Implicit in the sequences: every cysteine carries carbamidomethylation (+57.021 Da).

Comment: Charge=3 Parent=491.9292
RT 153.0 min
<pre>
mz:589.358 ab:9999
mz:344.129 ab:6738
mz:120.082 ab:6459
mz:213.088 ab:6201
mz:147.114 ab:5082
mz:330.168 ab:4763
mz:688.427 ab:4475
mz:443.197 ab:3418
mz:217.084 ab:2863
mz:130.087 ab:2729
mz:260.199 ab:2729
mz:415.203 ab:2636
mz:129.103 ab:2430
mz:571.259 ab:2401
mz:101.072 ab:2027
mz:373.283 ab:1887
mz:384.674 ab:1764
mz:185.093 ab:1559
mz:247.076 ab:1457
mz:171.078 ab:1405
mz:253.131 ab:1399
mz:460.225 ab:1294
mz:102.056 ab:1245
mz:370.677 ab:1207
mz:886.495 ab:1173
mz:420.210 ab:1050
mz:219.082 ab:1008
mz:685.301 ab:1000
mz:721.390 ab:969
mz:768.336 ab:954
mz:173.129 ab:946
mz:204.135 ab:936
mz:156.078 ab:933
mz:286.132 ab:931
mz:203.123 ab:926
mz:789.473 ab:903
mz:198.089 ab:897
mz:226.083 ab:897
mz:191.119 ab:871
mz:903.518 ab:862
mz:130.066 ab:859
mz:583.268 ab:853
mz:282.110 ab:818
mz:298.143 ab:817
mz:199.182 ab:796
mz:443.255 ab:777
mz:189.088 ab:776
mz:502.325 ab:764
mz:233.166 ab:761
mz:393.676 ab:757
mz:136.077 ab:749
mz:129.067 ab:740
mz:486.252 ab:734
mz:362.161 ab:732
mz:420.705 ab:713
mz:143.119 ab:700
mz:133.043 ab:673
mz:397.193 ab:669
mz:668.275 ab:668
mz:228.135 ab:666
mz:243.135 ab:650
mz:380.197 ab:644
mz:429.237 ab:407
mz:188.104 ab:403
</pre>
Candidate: PDMVQNTVSELIK - near certain
Modified residues: none | Monoisotopic mass: 1472.7545 Da | From protein: 2,4-dienoyl-CoA reductase [(3E)-enoyl-CoA-producing], mitochondrial (DECR1, Q16698) | Residues: 121-133 | Protein's organism: Homo sapiens | Stretches of unproven order: P1-D2
Fragment ions: imm Q at 101.072, imm E at 102.056, y1-H2O at 129.103, y1-NH3 at 130.087, y1 at 147.114, a2 at 185.093, int. SE-CO at 189.088, b2 at 213.088, int. SE at 217.084, int. DM-CO at 219.082, int. VQ at 228.135, int. EL at 243.135, int. DM at 247.076, y2 at 260.199, int. SEL at 330.168, b3 at 344.129, y3 at 373.283, a4 at 415.203, int. VSEL at 429.237, b4 at 443.197, y8-H2O++ at 443.255, parent-NH3+++ at 486.252, y4 at 502.325, b5 at 571.259, y5 at 589.358, b6-NH3 at 668.275, b6 at 685.301, y6 at 688.427, b7-H2O at 768.336, y7 at 789.473, y8-NH3 at 886.495, y8 at 903.518

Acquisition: Organism(s): Homo sapiens. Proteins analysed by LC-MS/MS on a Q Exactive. Conditions of this sample: method: Q Exactive, LC-MS/MS. These are HCD spectra.